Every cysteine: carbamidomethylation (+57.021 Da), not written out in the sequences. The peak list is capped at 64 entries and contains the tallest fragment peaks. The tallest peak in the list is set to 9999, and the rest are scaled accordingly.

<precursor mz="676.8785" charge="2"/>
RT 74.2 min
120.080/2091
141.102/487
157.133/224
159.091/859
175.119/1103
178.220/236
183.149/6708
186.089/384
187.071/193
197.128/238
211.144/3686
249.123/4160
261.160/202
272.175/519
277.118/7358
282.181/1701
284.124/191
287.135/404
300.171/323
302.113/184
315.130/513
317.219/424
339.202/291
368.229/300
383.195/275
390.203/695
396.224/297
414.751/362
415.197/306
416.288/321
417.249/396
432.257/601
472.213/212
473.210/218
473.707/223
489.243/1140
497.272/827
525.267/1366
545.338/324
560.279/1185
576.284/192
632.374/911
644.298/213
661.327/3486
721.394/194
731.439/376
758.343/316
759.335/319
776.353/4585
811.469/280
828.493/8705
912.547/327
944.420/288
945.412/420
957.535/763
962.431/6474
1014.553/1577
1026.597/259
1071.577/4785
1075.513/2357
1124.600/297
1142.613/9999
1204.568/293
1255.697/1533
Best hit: PLAGGEPVSLGSLR (very high)
Modifications: none | Theoretical neutral mass: 1351.7460 Da | Mass error: -2.6 ppm | Intensity explained: 54% | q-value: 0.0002 | Neutral mass: 1351.742 Da | Order not shown by the fragments: G11-L13
Ion assignments:
175.119  y1
183.149  a2
186.089  int. AGG
187.071  int. GE
197.128  int. PV
211.144  b2
282.181  b3
284.124  int. GEP
315.130  int. AGGE
339.202  b4
368.229  a5
383.195  int. GEPV
396.224  b5
414.751  y8²⁺
432.257  y4
497.272  a6
525.267  b6
545.338  y5
632.374  y6
721.394  b8
731.439  y7
811.469  y8-NH3
828.493  y8
957.535  y9
1014.553  y10
1071.577  y11
1124.600  y12-H2O
1142.613  y12
1255.697  y13

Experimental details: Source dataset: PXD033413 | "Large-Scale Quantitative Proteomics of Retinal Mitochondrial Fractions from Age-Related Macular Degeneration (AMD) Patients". The material is from Homo sapiens. Recorded for this sample: material: retinal pigment epithelium, organelle-enriched fraction; clinical group: early AMD (Minnesota Grading System stage 2). Proteolysis was carried out with trypsin. The mass spectrometer used for acquisition was Orbitrap Fusion Lumos.